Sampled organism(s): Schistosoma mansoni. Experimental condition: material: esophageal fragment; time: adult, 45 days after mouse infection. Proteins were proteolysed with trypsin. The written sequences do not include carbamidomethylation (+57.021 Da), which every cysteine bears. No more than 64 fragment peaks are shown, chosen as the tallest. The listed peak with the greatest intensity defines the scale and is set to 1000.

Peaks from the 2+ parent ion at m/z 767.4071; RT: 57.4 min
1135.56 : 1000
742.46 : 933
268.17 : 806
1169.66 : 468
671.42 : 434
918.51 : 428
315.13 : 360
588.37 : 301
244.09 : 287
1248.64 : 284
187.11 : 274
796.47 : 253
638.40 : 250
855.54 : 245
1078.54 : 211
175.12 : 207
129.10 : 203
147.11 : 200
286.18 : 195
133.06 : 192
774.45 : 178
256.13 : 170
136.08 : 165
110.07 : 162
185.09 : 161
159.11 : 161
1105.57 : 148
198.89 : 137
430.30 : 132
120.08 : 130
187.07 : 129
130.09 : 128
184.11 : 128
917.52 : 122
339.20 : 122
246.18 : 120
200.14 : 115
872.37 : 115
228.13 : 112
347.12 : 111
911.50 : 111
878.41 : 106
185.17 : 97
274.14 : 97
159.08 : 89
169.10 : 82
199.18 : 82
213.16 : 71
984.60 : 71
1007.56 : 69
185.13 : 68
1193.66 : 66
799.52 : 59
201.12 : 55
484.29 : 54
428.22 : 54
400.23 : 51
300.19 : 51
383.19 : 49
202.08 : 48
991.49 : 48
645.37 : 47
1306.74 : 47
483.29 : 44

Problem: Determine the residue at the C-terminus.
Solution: K = lysine.

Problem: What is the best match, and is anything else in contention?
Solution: VSVLGCGSWGTAIVK
Estimated confidence: near certain

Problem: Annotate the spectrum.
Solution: 129.10 -> y1-H2O; 130.09 -> y1-NH3; 147.11 -> y1; 159.11 -> a2; 169.10 -> b2-H2O; 187.11 -> b2; 246.18 -> y2; 268.17 -> b3-H2O; 286.18 -> b3; 300.19 -> int SVL; 430.30 -> y4; 588.37 -> y6; 774.45 -> y7; 918.51 -> y9; 1078.54 -> y10; 1135.56 -> y11; 1248.64 -> y12

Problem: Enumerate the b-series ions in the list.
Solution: b2 and b3.